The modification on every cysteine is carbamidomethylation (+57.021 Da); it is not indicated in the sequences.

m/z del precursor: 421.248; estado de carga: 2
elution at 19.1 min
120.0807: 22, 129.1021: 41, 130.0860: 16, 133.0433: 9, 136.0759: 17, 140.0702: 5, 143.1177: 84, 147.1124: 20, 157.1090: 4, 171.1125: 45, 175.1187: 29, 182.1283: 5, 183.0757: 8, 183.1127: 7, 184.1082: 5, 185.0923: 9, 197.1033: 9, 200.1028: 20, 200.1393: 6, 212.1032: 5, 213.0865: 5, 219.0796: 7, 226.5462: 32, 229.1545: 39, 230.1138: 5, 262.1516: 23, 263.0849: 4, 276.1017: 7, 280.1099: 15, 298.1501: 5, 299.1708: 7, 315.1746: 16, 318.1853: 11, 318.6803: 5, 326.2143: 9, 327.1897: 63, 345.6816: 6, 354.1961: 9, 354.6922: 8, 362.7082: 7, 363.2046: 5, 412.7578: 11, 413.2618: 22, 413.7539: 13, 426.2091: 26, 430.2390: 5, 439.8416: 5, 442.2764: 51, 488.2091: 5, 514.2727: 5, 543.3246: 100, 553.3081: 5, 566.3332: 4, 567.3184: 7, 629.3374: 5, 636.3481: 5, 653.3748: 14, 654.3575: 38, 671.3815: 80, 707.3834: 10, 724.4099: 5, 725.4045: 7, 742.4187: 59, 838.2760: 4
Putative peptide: VAQTGRPL [firm]
Modifications: none; Formula: C36H64N12O11; Monoisotopic mass: 840.4818 Da; Bond coverage: 5 of 7; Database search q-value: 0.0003; Source protein: Chaperonin GroEL (groL, A0ABX5QTC8); Location: 238-245; Protein's organism: Fervidobacterium changbaicum; Observed mass: 840.481 Da; Termini: one end was not made by the enzyme
Peak labels:
y5 543.3246
a2 143.1177
y6 671.3815
y6-H2O^2+ 327.1897
y7 742.4187
y4 442.2764
b2 171.1125
y2 229.1545
y6-NH3 654.3575
AQ internal 200.1028
TGR internal 315.1746
y6-H2O 653.3748
y7-H2O^2+ 362.7082
b3 299.1708
QT internal 230.1138
QT-H2O internal 212.1032
y7-H2O 724.4099

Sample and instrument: The biological source of the sample is Fervidobacterium changbaicum. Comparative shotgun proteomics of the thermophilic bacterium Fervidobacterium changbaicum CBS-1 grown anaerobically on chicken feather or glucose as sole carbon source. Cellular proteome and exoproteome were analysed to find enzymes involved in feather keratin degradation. Sample details: strain: CBS-1; genome: CP026721. Proteolysis: trypsin. The instrument in this experiment was Orbitrap Exploris 480.